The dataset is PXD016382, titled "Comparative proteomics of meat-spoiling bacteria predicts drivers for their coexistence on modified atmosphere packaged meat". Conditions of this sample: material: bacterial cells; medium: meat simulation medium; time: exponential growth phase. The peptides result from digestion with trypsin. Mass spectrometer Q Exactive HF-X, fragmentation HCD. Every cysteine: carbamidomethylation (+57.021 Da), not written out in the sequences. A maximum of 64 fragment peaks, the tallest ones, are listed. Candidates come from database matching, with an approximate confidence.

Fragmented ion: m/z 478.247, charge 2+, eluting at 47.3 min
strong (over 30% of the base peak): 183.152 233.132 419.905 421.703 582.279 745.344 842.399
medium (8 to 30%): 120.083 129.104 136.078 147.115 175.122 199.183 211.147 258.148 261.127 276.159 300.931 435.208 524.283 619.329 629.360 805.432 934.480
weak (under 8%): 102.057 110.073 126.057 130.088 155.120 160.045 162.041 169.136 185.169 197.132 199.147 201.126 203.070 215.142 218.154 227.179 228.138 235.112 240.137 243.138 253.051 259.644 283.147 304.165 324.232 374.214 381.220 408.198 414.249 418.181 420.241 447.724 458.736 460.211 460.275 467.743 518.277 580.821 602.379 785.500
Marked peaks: 175.122 (y1), 304.165 (y2), 435.208 (y3), 582.279 (y4), 745.344 (y5), 842.399 (y6), 421.703 (y6++), 211.147 (b2), 374.214 (b3), 418.181 (y3-NH3), 183.152 (a2), 233.132 (internal-PY-CO), 261.127 (internal-PY), 408.198 (internal-PYF), 102.057 (imm E), 120.083 (imm F), 136.078 (imm Y)
Match: LPYFMER
How sure: very high, 99%
PTMs: none | Chemical formula: C45H66N10O11S | Calculated mass: 954.4633 Da | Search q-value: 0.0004 | Source protein: Octanoyl-[GcvH]:protein N-octanoyltransferase (lipL, A0A2X0QNN1) | Species: Brochothrix thermosphacta | Observed mass: 954.479 Da | Order taken from the database: none